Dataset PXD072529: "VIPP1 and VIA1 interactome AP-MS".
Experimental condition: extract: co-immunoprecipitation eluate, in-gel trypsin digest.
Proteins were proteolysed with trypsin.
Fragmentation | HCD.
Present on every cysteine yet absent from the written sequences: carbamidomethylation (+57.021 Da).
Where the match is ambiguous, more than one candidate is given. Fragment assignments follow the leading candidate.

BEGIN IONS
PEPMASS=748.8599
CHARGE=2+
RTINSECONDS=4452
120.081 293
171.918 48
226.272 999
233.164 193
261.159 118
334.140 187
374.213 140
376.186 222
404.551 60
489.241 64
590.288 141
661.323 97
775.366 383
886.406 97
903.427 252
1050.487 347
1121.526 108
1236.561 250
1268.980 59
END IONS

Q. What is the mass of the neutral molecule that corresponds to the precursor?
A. The m/z less the proton mass (1.00728), all multiplied by 2, is 1495.705 Da.

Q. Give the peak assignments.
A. y3 at 374.21; y4 at 489.24; y5 at 590.29; y6 at 661.32; y7 at 775.37; y8 at 903.43; y9 at 1050.49; y10 at 1121.53; y11 at 1236.56; b2 at 261.16; b3 at 376.19; y8-NH3 at 886.41; a2 at 233.16; int. FDA at 334.14; Imm-F at 120.08

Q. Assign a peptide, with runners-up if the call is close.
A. IFDAFQNATDAQR (near certain, 99%)

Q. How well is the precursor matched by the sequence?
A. Referenced to the computed m/z of 748.8601, the error is -0.2 ppm.